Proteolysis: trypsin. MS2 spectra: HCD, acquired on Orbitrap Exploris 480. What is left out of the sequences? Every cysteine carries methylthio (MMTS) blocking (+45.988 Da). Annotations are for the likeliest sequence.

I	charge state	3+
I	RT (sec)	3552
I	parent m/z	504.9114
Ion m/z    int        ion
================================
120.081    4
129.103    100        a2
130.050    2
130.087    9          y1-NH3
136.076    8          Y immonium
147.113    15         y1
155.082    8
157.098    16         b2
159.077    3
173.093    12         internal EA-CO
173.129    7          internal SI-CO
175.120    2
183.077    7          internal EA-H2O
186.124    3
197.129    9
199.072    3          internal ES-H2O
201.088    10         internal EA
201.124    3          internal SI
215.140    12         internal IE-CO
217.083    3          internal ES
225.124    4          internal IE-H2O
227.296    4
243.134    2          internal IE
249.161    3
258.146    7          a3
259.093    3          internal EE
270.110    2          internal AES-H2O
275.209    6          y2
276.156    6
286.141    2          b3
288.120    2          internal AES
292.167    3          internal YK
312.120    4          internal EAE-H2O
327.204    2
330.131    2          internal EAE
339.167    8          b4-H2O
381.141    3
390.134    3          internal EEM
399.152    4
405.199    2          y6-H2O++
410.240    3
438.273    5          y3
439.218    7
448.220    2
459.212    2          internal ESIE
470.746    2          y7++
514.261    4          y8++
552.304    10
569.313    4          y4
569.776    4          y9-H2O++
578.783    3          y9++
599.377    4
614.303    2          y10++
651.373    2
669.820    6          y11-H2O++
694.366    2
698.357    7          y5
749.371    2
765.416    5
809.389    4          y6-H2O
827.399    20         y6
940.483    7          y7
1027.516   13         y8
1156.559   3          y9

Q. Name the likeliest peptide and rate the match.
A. GVEAESIEEMYKK - secure, 99%